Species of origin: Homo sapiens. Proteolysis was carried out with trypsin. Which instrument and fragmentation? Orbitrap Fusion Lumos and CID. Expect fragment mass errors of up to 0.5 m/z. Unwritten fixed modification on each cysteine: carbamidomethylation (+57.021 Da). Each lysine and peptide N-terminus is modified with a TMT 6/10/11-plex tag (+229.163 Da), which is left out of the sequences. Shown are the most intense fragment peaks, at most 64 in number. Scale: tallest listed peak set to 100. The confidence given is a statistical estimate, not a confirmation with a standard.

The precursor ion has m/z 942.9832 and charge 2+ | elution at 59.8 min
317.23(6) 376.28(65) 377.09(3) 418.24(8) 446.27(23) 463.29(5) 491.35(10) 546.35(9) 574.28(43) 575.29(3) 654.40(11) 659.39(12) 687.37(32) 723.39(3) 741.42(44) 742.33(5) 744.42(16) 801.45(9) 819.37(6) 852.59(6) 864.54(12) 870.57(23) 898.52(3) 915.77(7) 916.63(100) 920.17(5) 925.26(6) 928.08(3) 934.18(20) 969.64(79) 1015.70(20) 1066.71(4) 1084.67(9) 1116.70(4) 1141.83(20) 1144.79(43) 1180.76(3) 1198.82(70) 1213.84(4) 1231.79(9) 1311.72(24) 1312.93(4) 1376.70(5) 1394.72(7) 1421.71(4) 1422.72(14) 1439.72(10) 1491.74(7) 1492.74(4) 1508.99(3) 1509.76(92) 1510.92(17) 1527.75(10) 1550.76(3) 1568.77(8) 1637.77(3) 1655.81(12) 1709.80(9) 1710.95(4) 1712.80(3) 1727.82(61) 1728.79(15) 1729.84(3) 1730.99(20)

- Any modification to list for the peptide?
  No, there is none to report.

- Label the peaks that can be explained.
  916.63 is b_7, 1509.76 is b_12, 969.64 is y_6, 1198.82 is y_9, 376.28 is y_1, 741.42 is y_4, 1144.79 is b_9, 574.28 is b_3, 687.37 is b_4, 1311.72 is y_10, 446.27 is b_2, 870.57 is y_5, 934.18 is precursor-H2O^2+, 1141.83 is y_8, 1015.70 is b_8, 1510.92 is b_12 iso1, 744.42 is b_5, 1422.72 is y_11-NH3, 659.39 is a_4, 654.40 is y_3, 491.35 is y_2, 1439.72 is y_11, 1084.67 is y_7, 1231.79 is b_10, 546.35 is a_3, 801.45 is b_6, 418.24 is a_2, 1568.77 is y_12, 1491.74 is b_12-H2O, 1394.72 is b_11, 852.59 is y_5-H2O, 317.23 is b_1, 742.33 is y_4 iso1, 1376.70 is b_11-H2O, 1213.84 is b_10-H2O, 1421.71 is y_11-H2O, 1066.71 is y_7-H2O, 1116.70 is a_9, 1550.76 is y_12-H2O, 377.09 is y_1 iso1, 1180.76 is y_9-H2O, 575.29 is b_3 iso1, 898.52 is b_7-H2O, 723.39 is y_4-H2O

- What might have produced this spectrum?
  SEQLGGDVESYDK
Confidence: very high, 99%